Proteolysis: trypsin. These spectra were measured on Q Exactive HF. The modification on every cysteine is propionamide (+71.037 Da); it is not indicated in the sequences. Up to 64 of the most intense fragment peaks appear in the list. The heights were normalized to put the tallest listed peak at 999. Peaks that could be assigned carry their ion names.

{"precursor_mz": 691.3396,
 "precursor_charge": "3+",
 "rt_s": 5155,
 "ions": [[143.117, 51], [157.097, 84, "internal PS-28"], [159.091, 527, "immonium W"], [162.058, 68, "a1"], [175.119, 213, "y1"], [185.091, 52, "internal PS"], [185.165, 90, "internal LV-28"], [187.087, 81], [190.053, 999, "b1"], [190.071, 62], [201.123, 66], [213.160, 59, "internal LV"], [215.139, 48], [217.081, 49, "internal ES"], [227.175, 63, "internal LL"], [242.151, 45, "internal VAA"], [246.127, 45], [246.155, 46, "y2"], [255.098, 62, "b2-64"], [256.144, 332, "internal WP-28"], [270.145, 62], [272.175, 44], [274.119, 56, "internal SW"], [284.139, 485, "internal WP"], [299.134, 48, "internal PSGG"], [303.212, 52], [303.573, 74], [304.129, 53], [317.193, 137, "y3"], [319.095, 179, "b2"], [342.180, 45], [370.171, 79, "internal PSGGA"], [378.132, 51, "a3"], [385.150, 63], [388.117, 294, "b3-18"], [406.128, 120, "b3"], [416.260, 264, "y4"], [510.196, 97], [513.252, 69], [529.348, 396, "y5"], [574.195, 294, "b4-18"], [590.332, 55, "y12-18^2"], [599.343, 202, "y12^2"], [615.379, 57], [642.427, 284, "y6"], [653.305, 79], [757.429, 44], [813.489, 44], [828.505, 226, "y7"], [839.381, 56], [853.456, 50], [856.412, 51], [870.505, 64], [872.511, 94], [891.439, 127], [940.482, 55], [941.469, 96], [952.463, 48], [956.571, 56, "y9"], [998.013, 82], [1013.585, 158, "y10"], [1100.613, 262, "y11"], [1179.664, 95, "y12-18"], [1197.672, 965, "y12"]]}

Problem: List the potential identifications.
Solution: (ac)-M(ox)ESWPWPSGGAWLLVAAR - 99%